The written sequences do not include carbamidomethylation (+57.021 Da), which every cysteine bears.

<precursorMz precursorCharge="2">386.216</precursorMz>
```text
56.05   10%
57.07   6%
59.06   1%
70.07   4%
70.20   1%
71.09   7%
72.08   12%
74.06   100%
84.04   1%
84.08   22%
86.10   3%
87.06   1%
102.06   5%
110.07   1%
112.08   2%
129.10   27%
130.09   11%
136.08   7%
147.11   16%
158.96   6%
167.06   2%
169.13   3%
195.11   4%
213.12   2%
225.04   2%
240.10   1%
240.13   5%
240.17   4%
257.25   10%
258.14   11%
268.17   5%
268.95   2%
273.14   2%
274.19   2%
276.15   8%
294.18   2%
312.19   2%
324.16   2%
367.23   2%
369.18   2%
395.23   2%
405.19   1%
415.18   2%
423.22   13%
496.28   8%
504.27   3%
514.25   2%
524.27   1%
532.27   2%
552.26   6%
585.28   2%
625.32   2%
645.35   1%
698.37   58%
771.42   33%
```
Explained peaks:
147.11 y1
276.15 y2
405.19 y3
367.23 b4
496.28 b5
625.32 b6
129.10 y1-H2O
130.09 y1-NH3
258.14 y2-H2O
169.13 a2
771.42 p
70.07 imm. P
72.08 imm. V
84.04 imm. E-H2O
84.08 imm. K-NH3
86.10 imm. L/I
102.06 imm. E
Sequence: PVLGEEK, 0.75; alternatively something unlisted, 0.25
Measured neutral mass: 770.417 Da

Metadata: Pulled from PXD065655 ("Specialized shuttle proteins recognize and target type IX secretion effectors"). Derived from Flavobacterium johnsoniae. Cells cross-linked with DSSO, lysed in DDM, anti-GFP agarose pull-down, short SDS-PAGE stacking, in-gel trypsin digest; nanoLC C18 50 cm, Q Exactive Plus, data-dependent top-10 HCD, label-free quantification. Conditions of this sample: strain: CJ1827 (streptomycin-resistant derivative of ATCC 17061); material: cell lysate; medium: Casitone Yeast Extract (CYE); extract: anti-GFP co-immunoprecipitation after DSSO cross-linking. The peptides come from proteins digested with trypsin. Instrument = Q Exactive Plus. Fragment peaks have been charge-reduced to 1+ wherever their charge could be determined.